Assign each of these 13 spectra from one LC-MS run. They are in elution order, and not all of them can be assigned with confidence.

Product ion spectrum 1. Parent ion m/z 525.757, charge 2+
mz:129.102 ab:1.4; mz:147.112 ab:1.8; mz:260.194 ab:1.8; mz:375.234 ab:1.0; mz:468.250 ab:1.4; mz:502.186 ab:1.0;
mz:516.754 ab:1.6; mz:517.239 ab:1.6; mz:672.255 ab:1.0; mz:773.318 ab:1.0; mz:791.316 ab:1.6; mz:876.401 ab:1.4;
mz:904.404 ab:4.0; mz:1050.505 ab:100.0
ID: DRDDSTTLK
Probability correct: 90%
Other contenders: none in contention
Chemical formula: C41H71N13O19
Assigned peaks: 147.112: y1; 260.194: y2; 468.250: y8(2+); 502.186: b4; 791.316: b7; 904.404: b8; 129.102: y1-H2O; 672.255: b6-H2O; 773.318: b7-H2O; 876.401: a8; 516.754: parent-H2O(2+); 517.239: parent-NH3(2+); 1050.505: parent

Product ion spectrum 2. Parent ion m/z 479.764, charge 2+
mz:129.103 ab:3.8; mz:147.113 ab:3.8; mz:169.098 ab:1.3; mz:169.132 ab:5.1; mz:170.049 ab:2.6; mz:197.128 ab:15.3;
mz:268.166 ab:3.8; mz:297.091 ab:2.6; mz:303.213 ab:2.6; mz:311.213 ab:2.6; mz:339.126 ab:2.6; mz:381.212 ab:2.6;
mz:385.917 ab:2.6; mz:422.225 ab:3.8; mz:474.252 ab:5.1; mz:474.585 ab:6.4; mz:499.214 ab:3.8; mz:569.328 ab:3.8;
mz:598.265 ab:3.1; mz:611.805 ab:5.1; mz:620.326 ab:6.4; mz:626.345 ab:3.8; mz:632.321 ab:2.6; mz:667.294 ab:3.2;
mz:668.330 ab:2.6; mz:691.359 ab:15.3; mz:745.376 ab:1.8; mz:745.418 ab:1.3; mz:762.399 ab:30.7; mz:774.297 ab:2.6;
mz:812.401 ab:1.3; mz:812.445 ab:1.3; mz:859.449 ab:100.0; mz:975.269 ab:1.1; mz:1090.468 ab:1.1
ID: VPAAGSDITK
Probability correct: 95%
Other contenders: none in contention
Chemical formula: C41H71N11O15
Assigned peaks: 147.113: y1; 620.326: y6; 691.359: y7; 762.399: y8; 859.449: y9; 197.128: b2; 268.166: b3; 812.401: b9; 129.103: y1-H2O; 745.376: y8-NH3; 169.132: a2; 169.098: internal PA; 499.214: internal PAAGSD

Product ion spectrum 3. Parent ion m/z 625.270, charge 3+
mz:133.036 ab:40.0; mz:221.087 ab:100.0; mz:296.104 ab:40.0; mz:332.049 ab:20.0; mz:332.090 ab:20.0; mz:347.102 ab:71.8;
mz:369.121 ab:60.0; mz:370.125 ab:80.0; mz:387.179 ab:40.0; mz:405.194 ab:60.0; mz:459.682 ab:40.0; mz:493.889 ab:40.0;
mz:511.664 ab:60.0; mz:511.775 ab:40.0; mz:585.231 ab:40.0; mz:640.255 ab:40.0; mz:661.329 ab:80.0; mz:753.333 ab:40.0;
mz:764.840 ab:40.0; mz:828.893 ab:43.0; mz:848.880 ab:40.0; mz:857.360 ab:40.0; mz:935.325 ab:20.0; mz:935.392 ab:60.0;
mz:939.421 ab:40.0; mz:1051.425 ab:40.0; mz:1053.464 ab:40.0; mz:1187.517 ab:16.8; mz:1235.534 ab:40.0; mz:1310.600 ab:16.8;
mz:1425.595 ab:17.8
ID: C(cam)GEVGHLADNC(cam)QQTER
Probability correct: 85%
Other contenders: none in contention
Chemical formula: C72H116N26O29S2
Assigned peaks: 661.329: y5; 935.392: y7; 347.102: b3; 640.255: b6; 753.333: b7; 459.682: y7-NH3(2+); 848.880: y15-NH3(2+)

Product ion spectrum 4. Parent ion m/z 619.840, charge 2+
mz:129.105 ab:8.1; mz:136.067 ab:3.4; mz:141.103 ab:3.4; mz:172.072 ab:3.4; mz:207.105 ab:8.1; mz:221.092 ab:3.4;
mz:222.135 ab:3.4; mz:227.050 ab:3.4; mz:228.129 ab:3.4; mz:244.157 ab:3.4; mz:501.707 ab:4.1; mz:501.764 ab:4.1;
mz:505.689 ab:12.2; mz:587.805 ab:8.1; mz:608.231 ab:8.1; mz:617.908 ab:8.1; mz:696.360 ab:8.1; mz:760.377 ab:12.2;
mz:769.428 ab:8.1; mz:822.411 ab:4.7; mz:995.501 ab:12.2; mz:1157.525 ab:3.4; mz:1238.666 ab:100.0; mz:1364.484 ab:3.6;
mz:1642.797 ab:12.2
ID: unassigned

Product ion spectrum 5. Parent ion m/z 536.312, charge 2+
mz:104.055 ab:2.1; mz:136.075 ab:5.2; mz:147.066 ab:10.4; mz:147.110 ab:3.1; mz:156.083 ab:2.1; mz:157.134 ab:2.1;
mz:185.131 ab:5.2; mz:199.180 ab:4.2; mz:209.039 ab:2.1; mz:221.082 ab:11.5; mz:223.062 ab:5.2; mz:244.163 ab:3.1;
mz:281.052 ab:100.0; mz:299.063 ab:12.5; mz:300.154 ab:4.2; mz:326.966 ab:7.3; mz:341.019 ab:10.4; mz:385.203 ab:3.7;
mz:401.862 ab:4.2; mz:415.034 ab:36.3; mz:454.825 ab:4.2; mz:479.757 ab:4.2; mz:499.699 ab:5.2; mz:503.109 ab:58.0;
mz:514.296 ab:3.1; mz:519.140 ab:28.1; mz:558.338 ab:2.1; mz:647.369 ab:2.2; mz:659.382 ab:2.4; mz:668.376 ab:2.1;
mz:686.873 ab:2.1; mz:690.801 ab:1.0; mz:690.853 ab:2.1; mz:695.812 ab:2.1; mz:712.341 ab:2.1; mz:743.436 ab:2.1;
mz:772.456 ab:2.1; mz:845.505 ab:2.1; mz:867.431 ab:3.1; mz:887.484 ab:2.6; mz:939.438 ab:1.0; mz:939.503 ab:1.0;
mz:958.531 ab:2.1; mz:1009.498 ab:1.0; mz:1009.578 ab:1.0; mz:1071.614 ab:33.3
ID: IADLTWKPK
Probability correct: 90%
Other contenders: none in contention
Chemical formula: C51H82N12O13
Assigned peaks: 147.110: y1; 244.163: y2; 558.338: y4; 659.382: y5; 772.456: y6; 887.484: y7; 958.531: y8; 185.131: b2; 300.154: b3; 514.296: b5; 157.134: a2; 1071.614: parent

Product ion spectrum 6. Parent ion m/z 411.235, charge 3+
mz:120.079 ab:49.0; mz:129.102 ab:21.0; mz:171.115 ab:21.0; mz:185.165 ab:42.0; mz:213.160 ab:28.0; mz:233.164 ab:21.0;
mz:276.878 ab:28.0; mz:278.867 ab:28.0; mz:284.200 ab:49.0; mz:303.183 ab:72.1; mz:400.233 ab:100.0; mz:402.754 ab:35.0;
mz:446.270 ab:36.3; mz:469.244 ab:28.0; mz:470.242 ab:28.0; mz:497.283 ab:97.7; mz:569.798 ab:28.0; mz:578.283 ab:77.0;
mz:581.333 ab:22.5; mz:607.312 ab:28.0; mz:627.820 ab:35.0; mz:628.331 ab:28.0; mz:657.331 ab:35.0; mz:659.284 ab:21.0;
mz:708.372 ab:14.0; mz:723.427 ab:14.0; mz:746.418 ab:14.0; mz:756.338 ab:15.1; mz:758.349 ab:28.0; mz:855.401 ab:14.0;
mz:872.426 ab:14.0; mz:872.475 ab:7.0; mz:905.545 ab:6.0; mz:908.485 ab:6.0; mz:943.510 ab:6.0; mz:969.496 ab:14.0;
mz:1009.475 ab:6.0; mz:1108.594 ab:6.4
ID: none found

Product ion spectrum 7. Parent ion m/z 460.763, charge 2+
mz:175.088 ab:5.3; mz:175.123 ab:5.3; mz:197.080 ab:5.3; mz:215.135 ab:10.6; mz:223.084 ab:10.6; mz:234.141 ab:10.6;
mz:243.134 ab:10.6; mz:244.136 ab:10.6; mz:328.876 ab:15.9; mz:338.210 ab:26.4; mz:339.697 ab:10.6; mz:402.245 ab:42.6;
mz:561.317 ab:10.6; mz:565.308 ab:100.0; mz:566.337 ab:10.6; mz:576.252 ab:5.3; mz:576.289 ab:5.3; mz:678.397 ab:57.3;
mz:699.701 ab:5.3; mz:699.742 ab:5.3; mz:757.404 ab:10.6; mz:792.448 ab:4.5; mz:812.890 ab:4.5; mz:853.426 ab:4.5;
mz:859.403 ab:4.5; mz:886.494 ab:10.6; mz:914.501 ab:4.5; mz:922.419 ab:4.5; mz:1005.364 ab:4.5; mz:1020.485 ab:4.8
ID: ELLYNIR
Probability correct: 60%
Other contenders: none in contention
Assigned peaks: 402.245: y3; 565.308: y4; 678.397: y5; 339.697: y5(2+); 243.134: b2; 338.210: b3-H2O; 215.135: a2

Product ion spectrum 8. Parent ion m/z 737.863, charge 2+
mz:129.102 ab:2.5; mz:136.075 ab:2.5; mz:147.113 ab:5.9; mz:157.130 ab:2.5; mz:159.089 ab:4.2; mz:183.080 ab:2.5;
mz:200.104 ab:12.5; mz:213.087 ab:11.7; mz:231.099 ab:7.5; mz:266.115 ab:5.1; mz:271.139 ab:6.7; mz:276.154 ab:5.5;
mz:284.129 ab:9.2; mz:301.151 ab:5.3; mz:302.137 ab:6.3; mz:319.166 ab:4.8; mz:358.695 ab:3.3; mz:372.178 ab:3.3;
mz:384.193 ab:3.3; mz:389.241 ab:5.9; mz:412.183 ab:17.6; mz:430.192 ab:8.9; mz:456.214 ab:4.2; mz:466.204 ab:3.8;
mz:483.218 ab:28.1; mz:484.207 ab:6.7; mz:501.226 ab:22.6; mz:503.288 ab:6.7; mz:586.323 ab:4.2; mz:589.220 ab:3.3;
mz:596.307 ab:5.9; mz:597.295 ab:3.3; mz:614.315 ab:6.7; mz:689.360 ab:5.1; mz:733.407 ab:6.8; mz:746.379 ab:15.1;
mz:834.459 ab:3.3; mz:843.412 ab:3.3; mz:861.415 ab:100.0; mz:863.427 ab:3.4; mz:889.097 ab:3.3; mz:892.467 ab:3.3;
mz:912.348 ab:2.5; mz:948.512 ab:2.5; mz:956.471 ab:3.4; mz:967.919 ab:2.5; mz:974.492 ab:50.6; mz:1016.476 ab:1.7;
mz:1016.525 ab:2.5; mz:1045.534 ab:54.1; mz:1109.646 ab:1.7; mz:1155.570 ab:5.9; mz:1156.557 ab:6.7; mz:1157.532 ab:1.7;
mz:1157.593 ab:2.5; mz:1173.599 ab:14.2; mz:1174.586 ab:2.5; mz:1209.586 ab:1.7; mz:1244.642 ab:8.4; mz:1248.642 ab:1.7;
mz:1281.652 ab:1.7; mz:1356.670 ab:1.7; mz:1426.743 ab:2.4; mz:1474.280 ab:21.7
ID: KGEDIENYIHEK
Probability correct: 35%
Other contenders: none in contention
Assigned peaks: 147.113: y1; 276.154: y2; 689.360: y5; 1045.534: y8; 430.192: b4; 129.102: y1-H2O; 412.183: b4-H2O; 466.204: b8-H2O(2+); 136.075: imm. Y
Further peaks fit a co-eluting peptide: ETAQAINGWNLEK, 2+, precursor 737.37. Ions: 231.099: b2; 389.241: y3; 501.226: b5; 614.315: b6; 746.379: y6

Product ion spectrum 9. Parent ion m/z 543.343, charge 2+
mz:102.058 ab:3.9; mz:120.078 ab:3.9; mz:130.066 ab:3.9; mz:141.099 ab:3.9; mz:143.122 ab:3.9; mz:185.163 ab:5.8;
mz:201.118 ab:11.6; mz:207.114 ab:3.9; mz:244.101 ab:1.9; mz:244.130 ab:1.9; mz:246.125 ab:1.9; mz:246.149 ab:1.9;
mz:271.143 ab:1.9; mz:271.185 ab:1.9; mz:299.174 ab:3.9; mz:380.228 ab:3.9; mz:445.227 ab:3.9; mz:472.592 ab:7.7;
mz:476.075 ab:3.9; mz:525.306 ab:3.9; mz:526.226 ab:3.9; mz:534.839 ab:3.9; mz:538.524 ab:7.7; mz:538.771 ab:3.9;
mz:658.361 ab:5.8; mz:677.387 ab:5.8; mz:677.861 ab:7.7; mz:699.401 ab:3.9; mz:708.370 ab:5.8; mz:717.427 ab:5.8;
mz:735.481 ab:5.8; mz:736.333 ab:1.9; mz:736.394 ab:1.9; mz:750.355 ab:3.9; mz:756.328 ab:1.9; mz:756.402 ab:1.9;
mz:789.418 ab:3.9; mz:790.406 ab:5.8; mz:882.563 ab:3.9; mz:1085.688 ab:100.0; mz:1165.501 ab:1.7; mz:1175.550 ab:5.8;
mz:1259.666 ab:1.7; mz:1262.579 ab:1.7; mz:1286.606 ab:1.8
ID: RLVPGVIFGK
Probability correct: 35%
Other contenders: none in contention
Assigned peaks: 717.427: y7; 735.481: b7; 882.563: b8; 534.839: parent-NH3(2+); 1085.688: parent

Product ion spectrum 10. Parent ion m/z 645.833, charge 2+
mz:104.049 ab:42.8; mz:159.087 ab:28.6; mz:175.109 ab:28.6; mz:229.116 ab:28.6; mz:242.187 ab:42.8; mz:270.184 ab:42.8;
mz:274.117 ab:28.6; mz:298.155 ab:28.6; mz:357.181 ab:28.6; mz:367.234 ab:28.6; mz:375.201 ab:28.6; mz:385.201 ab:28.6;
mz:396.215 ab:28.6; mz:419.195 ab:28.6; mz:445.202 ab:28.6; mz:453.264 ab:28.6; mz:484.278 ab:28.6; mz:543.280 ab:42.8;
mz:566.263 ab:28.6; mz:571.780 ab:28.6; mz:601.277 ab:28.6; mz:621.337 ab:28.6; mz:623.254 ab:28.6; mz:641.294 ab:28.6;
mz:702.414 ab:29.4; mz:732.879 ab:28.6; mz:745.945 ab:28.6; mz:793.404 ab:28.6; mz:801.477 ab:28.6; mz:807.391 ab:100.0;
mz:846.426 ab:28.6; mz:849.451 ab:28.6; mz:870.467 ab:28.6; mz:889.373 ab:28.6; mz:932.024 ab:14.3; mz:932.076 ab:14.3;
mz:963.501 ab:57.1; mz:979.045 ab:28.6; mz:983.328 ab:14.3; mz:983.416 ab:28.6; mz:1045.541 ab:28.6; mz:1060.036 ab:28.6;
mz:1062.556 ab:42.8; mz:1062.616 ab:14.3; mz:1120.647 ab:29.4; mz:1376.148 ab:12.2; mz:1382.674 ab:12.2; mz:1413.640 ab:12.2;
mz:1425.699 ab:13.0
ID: DLVGVAAVFDER
Probability correct: 50%
Other contenders: none in contention
Assigned peaks: 419.195: y3; 566.263: y4; 807.391: y7; 963.501: y9; 1062.556: y10; 229.116: b2; 385.201: b4; 484.278: b5; 1045.541: y10-NH3

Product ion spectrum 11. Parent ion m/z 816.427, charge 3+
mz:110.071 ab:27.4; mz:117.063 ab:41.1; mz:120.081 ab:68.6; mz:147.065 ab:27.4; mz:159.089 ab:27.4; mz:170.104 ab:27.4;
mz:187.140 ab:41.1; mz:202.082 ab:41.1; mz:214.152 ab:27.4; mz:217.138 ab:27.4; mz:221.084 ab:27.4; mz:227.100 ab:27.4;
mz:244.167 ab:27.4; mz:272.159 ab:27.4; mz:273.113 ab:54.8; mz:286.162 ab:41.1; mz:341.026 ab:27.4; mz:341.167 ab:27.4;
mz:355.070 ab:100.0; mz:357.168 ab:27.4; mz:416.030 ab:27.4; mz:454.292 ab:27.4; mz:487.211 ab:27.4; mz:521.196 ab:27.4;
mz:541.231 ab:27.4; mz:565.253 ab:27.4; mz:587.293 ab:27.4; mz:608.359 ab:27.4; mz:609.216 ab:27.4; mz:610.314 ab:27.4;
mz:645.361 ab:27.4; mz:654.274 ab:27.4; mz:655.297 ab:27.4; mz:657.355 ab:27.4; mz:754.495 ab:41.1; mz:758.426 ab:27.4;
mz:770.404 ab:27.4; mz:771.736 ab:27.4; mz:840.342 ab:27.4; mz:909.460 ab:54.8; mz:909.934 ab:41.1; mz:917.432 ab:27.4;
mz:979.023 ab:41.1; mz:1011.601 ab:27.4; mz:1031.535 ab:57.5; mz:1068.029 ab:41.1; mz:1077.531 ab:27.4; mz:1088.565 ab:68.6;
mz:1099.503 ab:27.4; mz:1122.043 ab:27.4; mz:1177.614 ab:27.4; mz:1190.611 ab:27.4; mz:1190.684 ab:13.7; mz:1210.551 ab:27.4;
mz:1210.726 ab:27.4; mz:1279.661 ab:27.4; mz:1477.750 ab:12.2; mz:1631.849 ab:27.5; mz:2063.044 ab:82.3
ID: unknown

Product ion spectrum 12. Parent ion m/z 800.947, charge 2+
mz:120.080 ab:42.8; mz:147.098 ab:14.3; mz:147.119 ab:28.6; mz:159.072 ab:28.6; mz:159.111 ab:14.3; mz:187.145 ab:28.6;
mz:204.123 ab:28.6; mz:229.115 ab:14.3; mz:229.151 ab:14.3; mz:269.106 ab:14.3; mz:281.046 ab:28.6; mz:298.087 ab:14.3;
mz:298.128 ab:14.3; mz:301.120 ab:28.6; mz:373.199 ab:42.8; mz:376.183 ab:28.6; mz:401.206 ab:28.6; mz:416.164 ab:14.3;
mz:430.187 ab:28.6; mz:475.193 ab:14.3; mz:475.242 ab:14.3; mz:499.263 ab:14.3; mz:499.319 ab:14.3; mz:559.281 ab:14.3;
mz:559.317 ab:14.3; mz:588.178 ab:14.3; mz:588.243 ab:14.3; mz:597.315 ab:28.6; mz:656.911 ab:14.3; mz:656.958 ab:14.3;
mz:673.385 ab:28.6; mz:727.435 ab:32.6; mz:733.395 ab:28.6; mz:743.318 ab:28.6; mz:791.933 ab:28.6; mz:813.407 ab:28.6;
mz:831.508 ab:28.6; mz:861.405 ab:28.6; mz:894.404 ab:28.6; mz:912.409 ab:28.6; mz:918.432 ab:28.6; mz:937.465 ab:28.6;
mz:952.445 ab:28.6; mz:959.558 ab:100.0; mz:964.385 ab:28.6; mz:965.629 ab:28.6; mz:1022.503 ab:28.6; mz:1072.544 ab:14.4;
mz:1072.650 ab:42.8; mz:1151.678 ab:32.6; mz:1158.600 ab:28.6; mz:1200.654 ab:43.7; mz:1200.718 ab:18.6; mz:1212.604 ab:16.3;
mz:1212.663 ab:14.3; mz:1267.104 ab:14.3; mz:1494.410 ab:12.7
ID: VSDVQLQTLLSELR
Probability correct: 75%
Other contenders: none in contention
Assigned peaks: 831.508: y7; 959.558: y8; 1072.650: y9; 1200.718: y10; 401.206: b4; 159.111: a2; 791.933: parent-H2O(2+)

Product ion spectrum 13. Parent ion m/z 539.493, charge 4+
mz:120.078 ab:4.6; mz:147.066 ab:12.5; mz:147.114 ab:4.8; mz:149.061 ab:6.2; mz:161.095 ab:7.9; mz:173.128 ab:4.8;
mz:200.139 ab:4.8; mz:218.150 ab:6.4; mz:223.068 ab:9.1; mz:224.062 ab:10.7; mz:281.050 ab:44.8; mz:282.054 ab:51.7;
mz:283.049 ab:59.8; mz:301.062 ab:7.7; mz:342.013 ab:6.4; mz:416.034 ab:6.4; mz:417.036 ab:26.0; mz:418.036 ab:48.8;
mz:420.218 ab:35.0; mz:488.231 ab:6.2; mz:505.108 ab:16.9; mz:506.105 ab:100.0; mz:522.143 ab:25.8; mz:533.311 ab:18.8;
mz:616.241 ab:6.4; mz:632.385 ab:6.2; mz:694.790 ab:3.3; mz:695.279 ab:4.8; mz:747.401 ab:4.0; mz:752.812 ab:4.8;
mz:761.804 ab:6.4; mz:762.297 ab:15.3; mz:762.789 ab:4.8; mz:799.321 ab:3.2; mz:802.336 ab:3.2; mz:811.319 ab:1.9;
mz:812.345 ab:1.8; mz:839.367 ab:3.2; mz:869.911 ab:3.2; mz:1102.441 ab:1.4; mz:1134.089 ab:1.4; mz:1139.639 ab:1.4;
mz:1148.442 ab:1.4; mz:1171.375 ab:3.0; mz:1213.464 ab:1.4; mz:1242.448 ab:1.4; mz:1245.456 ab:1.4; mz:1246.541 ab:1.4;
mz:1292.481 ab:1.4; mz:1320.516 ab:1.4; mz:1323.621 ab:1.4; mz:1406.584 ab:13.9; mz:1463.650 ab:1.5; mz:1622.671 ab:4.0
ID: unidentified

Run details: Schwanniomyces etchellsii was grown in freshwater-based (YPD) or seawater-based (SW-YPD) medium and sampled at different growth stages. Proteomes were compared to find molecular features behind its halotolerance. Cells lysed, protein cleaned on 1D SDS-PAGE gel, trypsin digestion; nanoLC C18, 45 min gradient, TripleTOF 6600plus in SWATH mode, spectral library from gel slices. Sample conditions: organism: Schwanniomyces etchellsii; strain: CECT 11406; material: yeast cells. Proteolytic enzyme: trypsin. Instrument of acquisition: TripleTOF 6600+.